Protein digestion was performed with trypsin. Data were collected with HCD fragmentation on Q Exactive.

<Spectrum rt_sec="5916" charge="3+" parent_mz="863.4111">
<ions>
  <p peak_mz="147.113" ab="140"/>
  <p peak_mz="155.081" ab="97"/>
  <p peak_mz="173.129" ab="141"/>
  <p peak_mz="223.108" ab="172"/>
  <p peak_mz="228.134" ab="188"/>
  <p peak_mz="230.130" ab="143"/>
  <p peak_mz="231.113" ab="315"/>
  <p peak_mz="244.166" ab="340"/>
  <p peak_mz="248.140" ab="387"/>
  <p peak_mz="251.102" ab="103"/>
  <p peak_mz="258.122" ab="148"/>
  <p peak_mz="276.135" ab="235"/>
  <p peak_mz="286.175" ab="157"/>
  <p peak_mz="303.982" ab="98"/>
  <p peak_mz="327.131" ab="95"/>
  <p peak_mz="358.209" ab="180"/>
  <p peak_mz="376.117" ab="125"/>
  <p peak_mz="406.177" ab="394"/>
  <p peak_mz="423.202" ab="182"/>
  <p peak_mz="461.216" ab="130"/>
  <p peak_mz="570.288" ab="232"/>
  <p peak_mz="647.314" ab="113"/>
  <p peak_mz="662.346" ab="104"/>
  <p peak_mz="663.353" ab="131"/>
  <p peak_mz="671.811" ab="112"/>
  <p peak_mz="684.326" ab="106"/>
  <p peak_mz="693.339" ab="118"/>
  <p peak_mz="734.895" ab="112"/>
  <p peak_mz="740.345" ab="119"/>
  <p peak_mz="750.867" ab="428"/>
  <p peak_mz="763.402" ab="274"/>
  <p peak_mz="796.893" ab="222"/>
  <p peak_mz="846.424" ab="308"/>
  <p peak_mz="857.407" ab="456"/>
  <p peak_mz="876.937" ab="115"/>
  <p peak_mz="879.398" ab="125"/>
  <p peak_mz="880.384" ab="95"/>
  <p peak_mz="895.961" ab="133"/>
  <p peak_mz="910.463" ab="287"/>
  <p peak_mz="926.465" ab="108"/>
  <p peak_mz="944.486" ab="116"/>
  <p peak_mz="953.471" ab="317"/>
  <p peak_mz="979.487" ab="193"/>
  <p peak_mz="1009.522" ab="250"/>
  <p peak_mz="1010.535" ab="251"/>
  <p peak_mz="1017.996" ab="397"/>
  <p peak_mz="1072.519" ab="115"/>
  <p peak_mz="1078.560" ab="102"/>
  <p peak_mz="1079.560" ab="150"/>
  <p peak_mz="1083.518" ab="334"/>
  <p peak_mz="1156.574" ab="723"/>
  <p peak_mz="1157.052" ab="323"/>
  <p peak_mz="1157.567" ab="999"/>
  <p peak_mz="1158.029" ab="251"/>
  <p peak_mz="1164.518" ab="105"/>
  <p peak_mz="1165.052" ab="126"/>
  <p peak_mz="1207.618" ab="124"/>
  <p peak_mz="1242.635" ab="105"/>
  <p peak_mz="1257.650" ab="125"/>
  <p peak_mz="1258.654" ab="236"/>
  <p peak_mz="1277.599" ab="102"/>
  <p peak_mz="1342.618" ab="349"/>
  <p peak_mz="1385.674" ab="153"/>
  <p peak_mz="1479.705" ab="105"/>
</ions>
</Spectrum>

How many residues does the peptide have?
22 residues.

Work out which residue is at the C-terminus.
K, that is, lysine.

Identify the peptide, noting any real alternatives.
QFFMEDVVLADHPDIFNPDNPK - 99%

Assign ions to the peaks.
1156.574: y10, 857.407: parent-H2O 3+, 1017.996: y18 2+, 406.177: b3-NH3, 248.140: a2, 244.166: y2, 1083.518: y19 2+, 1157.052: y20 2+, 953.471: y17 2+, 846.424: y15 2+, 276.135: b2, 570.288: y5, 796.893: y14 2+, 423.202: b3, 358.209: y3, 258.122: b2-H2O, 147.113: y1, 895.961: y16 2+, 376.117: int MED, 740.345: y13 2+, 944.486: y8, 647.314: y11 2+, 926.465: y8-H2O, 684.326: y6, 1479.705: y13, 1164.518: b20-NH3 2+, 1277.599: b11-H2O, 327.131: int NPD

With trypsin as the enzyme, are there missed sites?
Missed sites: 0.